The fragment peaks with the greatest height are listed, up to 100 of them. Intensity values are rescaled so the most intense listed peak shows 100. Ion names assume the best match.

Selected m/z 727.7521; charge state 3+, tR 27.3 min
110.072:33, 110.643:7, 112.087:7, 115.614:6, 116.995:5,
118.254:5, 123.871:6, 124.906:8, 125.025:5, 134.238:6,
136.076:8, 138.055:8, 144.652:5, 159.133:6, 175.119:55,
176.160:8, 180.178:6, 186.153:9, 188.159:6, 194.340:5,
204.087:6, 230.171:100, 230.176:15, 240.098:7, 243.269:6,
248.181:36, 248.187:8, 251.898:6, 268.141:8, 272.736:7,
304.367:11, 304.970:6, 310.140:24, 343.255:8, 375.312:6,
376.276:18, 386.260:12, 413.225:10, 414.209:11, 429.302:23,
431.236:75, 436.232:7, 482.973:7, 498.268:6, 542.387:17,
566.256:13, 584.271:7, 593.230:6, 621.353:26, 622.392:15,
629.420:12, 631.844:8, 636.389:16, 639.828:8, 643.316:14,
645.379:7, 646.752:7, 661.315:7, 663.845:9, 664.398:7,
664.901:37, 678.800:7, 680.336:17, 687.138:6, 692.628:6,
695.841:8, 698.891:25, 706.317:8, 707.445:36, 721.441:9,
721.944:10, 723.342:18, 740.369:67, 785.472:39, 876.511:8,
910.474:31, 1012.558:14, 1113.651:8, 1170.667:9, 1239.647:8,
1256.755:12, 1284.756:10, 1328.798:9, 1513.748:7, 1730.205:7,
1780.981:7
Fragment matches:
whole tag	230.17
y3	431.24
y6	740.37
y1	175.12
b5	785.47
b8++	664.90
y8	910.47
y10++	698.89
int PPD	310.14
b2	429.30
y6-NH3	723.34
b3	542.39
b7++	636.39
y5	643.32
int PPDQQ	566.26
y3-NH3	414.21
b9++ 13C	721.94
y3-H2O	413.23
b9++	721.44
b8	1328.80
imm. R-NH3	112.09
Leading candidate: AK[+229.1629]IQDK[+229.1629]EGIPPDQQR
Confidence: 0.99
PTMs: a TMT 6/10/11-plex tag on K2 and a TMT 6/10/11-plex tag on K6; Formula: C89[13C]8H163N25[15N]2O29; Mass error: +1.2 ppm; Matched intensity: 50%; Measured neutral mass: 2180.234 Da; Order taken from the database: A1-K2, Q4-D5, K6-E7, P11-D12

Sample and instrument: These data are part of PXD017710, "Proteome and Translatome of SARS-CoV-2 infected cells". Species of origin: Homo sapiens. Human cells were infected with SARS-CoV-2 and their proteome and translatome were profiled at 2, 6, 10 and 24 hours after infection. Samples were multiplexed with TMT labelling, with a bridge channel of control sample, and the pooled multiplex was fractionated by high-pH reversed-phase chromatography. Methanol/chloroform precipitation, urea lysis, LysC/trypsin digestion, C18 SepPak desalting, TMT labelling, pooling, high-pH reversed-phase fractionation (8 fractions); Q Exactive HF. Sample details: run type: fraction series; material: cells; fraction: 8. The protease used was trypsin. Mass spectrometer Q Exactive HF, fragmentation HCD.